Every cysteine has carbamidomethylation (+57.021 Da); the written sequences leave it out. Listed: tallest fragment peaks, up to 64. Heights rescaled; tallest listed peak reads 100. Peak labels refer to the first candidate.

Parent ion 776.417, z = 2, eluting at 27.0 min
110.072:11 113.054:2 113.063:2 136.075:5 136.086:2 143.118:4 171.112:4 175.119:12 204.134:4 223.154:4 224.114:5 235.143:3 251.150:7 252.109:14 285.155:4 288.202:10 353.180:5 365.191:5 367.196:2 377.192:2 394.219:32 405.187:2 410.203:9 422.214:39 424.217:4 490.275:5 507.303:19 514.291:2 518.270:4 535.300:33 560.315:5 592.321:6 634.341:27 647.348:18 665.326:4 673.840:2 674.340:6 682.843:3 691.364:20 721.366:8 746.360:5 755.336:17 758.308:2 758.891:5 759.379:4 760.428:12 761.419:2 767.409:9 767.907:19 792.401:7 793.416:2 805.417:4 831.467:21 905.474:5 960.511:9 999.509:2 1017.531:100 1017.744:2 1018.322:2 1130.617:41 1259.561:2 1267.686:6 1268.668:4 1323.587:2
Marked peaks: 175.119 y1, 288.202 y2, 560.315 y5, 647.348 y6, 760.428 y7, 831.467 y8, 960.511 y9, 1017.531 y10, 1130.617 y11, 1267.686 y12, 634.341 y12++, 691.364 y13++, 171.112 b2, 285.155 b3, 422.214 b4, 535.300 b5, 592.321 b6, 721.366 b7, 792.401 b8, 682.843 y13-NH3++, 405.187 b4-NH3, 518.270 b5-NH3, 143.118 a2, 394.219 a4, 507.303 a5, 767.409 parent-H2O++, 767.907 parent-NH3++, 223.154 internal HL-CO, 224.114 internal NH-CO, 251.150 internal HL, 252.109 internal NH, 365.191 internal NHL, 110.072 imm(H)
Suggested sequence: AVNHLGEAISSANIR
Chance of being right: 99%
Modified residues: none; Bonds covered: 11 of 14; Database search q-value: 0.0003; Protein's organism: Psylliodes chrysocephalus; Precursor neutral mass: 1550.819 Da

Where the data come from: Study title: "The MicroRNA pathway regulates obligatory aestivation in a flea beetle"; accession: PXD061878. The sample derives from Psylliodes chrysocephalus. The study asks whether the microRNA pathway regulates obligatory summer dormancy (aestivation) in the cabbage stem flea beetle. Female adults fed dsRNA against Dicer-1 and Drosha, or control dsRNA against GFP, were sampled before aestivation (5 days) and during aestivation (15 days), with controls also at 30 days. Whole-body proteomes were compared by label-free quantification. The digest was prepared with trypsin. Note that the data were acquired on Q Exactive with HCD fragmentation.